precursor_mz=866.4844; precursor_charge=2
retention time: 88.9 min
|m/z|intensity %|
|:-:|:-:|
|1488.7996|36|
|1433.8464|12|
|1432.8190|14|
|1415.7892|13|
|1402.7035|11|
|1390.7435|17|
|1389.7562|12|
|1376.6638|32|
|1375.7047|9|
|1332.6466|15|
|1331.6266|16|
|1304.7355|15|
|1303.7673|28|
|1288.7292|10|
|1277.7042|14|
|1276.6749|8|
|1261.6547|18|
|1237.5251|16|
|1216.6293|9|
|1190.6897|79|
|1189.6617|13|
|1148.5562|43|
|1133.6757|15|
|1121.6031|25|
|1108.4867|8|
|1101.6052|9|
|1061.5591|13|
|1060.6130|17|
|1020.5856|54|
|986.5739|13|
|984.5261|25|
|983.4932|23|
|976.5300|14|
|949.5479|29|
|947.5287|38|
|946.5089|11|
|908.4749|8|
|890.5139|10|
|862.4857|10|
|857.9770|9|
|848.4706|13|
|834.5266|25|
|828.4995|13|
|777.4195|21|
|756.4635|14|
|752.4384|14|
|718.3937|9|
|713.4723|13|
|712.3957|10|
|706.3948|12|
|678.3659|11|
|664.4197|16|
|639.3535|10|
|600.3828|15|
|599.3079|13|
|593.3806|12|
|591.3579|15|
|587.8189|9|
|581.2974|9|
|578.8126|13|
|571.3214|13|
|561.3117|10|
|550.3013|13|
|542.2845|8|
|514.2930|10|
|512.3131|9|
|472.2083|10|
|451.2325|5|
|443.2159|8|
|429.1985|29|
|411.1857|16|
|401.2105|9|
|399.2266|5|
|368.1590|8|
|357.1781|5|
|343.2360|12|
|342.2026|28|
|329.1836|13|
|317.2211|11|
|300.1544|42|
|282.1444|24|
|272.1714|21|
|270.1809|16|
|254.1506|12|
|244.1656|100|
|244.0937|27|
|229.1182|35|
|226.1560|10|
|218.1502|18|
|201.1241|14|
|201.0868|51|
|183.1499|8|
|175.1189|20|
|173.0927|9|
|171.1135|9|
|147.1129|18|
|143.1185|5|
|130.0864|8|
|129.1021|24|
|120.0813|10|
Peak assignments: 147.1129 y1; 244.1656 y2; 343.2360 y3; 593.3806 y5; 664.4197 y6; 834.5266 y8; 949.5479 y9; 1020.5856 y10; 1133.6757 y11; 1190.6897 y12; 1303.7673 y13; 1432.8190 y14; 201.0868 b2; 300.1544 b3; 429.1985 b4; 542.2845 b5; 599.3079 b6; 712.3957 b7; 1276.6749 b13; 1389.7562 b14; 1488.7996 b15; 129.1021 y1-H2O; 130.0864 y1-NH3; 226.1560 y2-H2O; 1415.7892 y14-NH3; 282.1444 b3-H2O; 411.1857 b4-H2O; 581.2974 b6-H2O; 1121.6031 b12-H2O; 173.0927 a2; 857.9770 parent-NH3++; 143.1185 AV-CO internal; 171.1135 AV internal; 201.1241 VE-CO internal; 229.1182 VE internal; 342.2026 VEL internal; 399.2266 VELG internal
Best hit: EAVELGLADGIAHLVPK
Confidence in the match: firm, 99%
Mods: none
Chemical formula: C78H130N20O24
Mass error: -1.4 ppm
Matched intensity: 49%
Backbone bonds with an ion: 14 of 16
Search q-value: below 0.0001
Source protein: Peptidase S49 (Pden_2309, A1B4F6)
Protein's organism: Paracoccus denitrificans
Residues the ladder does not order: E1-A2, G10-I11
Apparently also in the isolation window: AGDIDLSDDIFGLEPR (2+), giving 175.1189 y1; 244.0937 b3; 272.1714 y2; 357.1781 b4; 472.2083 b5; 571.3214 y5; 718.3937 y6; 1148.5562 y10; 1376.6638 y12

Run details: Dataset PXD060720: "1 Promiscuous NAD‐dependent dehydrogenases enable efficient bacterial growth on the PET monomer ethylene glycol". The sample comes from Paracoccus denitrificans SD1. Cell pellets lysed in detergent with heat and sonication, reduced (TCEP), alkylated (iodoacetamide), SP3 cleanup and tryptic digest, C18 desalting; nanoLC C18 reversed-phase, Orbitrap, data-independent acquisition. Conditions of this sample: material: cells. Protein cleavage by trypsin. Measured on Orbitrap Exploris 480 (HCD).